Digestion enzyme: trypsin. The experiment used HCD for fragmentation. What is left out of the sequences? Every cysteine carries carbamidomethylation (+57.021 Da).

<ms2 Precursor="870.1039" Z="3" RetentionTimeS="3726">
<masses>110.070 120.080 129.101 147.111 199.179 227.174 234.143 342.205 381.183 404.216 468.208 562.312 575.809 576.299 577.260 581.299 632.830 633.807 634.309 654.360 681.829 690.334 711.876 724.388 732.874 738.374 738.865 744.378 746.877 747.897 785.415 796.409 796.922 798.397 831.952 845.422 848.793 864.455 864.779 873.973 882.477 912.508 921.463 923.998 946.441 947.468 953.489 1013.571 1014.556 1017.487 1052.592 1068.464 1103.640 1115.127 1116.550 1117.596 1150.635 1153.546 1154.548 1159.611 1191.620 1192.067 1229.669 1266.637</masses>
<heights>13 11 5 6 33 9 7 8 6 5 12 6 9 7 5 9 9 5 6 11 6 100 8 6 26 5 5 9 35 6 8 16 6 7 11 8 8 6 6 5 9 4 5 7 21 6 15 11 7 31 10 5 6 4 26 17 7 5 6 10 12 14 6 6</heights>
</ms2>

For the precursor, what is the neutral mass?
That works out to 2607.290 Da: (m/z − 1.00728) × 3.

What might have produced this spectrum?
IIDWDRLTHNDIVATTYLSM[Oxidation]SK (99%)

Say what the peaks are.
b11++ at 690.334, b12++ at 746.877, a2 at 199.179, y9 at 1017.487, y10 at 1116.550, y8 at 946.441, b13++ at 796.409, y9-CH4SO at 953.489, imm(H) at 110.070, y4 at 468.208, b10++ at 632.830, b2 at 227.174, b9++ at 575.809, y5 at 581.299, y7 at 845.422, b3 at 342.205, y2 at 234.143, y14++ at 798.397, b11-NH3++ at 681.829, y11 at 1229.669, y1 at 147.111, y3 at 381.183, y1-H2O at 129.101, b12-NH3++ at 738.374, b7 at 912.508